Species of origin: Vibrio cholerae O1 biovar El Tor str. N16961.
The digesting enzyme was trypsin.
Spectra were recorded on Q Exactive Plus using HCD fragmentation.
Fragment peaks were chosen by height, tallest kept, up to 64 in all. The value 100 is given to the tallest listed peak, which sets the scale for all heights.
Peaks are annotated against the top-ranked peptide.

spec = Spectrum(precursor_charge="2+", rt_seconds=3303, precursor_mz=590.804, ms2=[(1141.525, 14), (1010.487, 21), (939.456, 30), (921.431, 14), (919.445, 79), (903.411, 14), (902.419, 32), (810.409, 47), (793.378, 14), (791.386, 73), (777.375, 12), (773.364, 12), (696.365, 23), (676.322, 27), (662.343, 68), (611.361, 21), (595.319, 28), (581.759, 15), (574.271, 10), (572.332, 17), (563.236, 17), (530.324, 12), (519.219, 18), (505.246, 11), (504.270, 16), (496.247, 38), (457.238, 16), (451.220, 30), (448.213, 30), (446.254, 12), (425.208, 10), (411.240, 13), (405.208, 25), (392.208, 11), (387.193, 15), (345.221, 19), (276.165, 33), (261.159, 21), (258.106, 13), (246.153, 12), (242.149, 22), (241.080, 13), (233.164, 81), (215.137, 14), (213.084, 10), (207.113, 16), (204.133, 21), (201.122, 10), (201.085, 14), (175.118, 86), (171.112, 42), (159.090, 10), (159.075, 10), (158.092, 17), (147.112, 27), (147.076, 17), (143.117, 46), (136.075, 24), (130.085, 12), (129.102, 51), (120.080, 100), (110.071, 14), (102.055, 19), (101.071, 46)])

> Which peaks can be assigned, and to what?
y1 +R 175.118 | y3 +SY 425.208 | y4 +A 496.247 | y5 +V 595.319 | y6 +T 696.365 | y7 +N 810.409 | y8 +E 939.456 | y9 +A 1010.487 | b2 +GL 171.112 | b3 +A 242.149 | y1-NH3 158.092 | y7-NH3 793.378 | y8-H2O 921.431 | a2 143.117 | E immonium 102.055 | Y immonium 136.075

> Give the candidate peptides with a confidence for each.
GLAENTVASYR, probability 99%